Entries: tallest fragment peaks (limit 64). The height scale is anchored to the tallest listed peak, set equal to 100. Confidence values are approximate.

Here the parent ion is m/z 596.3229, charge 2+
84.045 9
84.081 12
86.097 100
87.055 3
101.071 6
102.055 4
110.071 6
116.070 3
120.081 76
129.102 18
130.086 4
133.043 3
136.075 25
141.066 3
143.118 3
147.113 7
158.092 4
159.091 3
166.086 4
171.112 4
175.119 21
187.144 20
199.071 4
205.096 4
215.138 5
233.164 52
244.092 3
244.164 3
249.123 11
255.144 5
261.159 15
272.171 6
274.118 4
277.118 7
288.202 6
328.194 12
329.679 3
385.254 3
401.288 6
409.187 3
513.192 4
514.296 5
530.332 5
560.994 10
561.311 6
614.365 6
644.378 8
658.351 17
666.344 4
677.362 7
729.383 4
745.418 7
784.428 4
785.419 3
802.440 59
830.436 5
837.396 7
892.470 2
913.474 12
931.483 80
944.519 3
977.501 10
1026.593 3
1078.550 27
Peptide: IFEGTNEILR (99%)
Molecular formula: C53H86N14O17
Calculated mass: 1190.6295 Da
Error: +1.4 ppm
Share of listed intensity explained: 65%
Backbone bonds with an ion: 8 of 9
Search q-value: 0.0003
Measured neutral mass: 1190.631 Da
Residues the ladder does not order: T5-N6
Labelled peaks: 84.045 [imm(E-18)], 86.097 [imm(L/I)], 87.055 [imm(N)], 102.055 [imm(E)], 120.081 [imm(F)], 158.092 [y1-17], 175.119 [y1], 233.164 [a2], 244.092 [int. NE], 249.123 [int. FE-28], 261.159 [b2], 277.118 [int. FE], 288.202 [y2], 401.288 [y3], 530.332 [y4], 745.418 [y6], 784.428 [y7-18], 785.419 [y7-17], 802.440 [y7], 913.474 [y8-18], 931.483 [y8], 1078.550 [y9]

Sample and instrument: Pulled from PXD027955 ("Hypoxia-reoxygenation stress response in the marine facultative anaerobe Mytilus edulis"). The origin of the sample is Mytilus edulis. Experimental condition: material: digestive gland mitochondria; extract: phosphoprotein enrichment; treatment: hypoxia-reoxygenation (10 min anoxia, 15 min reoxygenation). Enzyme: trypsin. Source instrument: Q Exactive.